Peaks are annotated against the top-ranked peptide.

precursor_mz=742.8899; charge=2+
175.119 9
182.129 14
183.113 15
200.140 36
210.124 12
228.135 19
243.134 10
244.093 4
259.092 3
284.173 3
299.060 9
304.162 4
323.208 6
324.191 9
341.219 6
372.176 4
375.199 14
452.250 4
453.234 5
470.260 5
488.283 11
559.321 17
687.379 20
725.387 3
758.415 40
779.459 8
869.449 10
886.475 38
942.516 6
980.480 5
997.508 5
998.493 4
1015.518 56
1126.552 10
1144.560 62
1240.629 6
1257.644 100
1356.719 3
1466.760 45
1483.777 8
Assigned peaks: 175.119 [y1+], 200.140 [a2+], 210.124 [b2-H2O+], 228.135 [b2+], 243.134 [LE internal], 259.092 [EE internal], 304.162 [y2+], 323.208 [b3-H2O+], 324.191 [b3-NH3+], 341.219 [b3+], 372.176 [LEE internal], 375.199 [y3+], 452.250 [b4-H2O+], 453.234 [b4-NH3+], 470.260 [b4+], 488.283 [y4+], 559.321 [y5+], 687.379 [y6+], 758.415 [y7+], 869.449 [y8-NH3+], 886.475 [y8+], 998.493 [y9-NH3+], 1015.518 [y9+], 1126.552 [y10-H2O+], 1144.560 [y10+], 1240.629 [y11-NH3+], 1257.644 [y11+], 1356.719 [y12+]
Peptide matches:
- QVLEEQAQALAER [very high]
PTMs: none; Formula: C62H105N19O23; Theoretical neutral mass: 1483.7631 Da; Intensity explained: 81%; Bonds covered: 12 of 12; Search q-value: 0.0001; Order taken from the database: none

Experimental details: Species listed for the study: Spodoptera frugiperda and Trichoplusia ni. The sample: strain: High Five; material: cells; extract: tryptic peptides, high pH reversed-phase prefractionated; method: MaxQuant Andromeda peak list, HCD FTMS. Digested with trypsin. Note that fragments of known charge are reported as if singly charged.